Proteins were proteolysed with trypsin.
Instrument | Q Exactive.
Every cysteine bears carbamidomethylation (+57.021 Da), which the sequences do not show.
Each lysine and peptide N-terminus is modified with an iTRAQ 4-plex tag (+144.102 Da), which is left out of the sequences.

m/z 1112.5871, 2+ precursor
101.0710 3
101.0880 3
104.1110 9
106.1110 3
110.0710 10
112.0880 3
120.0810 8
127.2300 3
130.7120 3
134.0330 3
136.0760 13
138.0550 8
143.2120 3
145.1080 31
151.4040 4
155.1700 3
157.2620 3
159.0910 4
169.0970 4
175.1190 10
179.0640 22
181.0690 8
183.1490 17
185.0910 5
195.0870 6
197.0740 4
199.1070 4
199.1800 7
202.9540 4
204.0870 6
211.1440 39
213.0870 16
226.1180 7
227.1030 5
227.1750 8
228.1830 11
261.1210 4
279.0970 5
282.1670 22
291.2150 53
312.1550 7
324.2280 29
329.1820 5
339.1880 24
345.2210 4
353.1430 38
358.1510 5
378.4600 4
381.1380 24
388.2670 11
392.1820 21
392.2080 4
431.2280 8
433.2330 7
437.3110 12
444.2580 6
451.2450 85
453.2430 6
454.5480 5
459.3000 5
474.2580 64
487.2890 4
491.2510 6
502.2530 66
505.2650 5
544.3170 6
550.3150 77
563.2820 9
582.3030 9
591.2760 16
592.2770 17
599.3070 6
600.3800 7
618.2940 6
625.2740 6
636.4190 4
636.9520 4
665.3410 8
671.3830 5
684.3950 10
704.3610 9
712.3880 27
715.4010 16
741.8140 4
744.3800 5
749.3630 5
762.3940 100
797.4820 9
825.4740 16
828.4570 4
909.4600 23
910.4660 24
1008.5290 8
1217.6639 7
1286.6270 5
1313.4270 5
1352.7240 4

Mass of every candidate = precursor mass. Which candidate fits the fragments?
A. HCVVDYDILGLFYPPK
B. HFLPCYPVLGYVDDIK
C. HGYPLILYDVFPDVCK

HGYPLILYDVFPDVCK, option C. The b and y ion matches total 3 for A, 2 for B and 14 for C.

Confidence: confident
Assigned peaks: 110.07 is immonium H | 120.08 is immonium F | 136.08 is immonium Y | 145.11 is tag ion | 183.15 is internal PL-CO | 185.09 is internal PD-CO | 199.18 is internal LI-CO | 211.14 is internal PL | 213.09 is internal PD | 227.18 is internal LI | 261.12 is internal YP | 279.10 is internal YD | 282.17 is b1 | 291.22 is y1 | 312.16 is internal PDV | 324.23 is internal PLI | 339.19 is b2 | 392.18 is internal LYD | 431.23 is internal GYPL | 433.23 is y2-H2O | 437.31 is internal PLIL | 451.25 is y2 | 474.26 is a3 | 487.29 is internal YPLI | 491.25 is internal LYDV | 502.25 is b3 | 505.27 is internal ILYD | 550.32 is y3 | 599.31 is b4 | 600.38 is internal PLILY | 665.34 is y4 | 684.40 is a5 | 712.39 is b5 | 715.40 is internal PLILYD | 744.38 is y5-H2O | 762.39 is y5 | 797.48 is a6 | 825.47 is b6 | 909.46 is y6 | 910.47 is y6 iso1 | 1008.53 is y7 | 1286.63 is y9